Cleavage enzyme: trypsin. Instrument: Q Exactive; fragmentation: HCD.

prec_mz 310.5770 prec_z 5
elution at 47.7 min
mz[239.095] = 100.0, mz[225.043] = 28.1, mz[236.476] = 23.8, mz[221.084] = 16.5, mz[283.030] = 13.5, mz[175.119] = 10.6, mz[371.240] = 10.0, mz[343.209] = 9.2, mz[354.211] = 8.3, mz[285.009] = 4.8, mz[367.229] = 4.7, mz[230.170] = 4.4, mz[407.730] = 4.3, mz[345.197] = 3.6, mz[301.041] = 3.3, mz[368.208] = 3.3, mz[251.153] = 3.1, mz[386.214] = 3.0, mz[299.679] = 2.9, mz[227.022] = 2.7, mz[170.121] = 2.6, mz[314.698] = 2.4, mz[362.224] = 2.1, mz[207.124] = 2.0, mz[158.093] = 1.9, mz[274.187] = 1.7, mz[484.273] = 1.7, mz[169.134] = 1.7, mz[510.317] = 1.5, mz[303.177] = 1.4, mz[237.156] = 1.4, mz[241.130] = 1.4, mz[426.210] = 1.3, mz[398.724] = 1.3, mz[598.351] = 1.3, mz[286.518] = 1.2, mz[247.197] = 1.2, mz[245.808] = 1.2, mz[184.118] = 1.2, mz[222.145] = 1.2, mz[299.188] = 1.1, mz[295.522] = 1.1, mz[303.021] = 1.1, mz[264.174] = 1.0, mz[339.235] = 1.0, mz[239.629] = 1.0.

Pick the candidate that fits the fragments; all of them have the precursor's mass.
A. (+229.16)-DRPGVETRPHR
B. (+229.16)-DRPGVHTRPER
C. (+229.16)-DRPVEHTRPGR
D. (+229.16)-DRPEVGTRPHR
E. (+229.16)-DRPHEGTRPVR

Selected: E, (+229.16)-DRPHEGTRPVR. b and y ions that find a matching peak: 5 for A, 5 for B, 5 for C, 5 for D and 13 for E.

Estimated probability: 0.99
Matched peaks:
175.119 → y1
371.240 → y3
343.209 → y6(2+)
354.211 → y3-NH3
230.170 → cleaved tag
407.730 → y7(2+)
345.197 → b1
368.208 → b4(2+)
251.153 → b2(2+)
299.679 → b3(2+)
314.698 → y5(2+)
158.093 → y1-NH3
274.187 → y2
484.273 → b2-NH3
510.317 → y4-NH3
398.724 → y7-H2O(2+)
598.351 → b3
245.808 → b4(3+)
264.174 → y4(2+)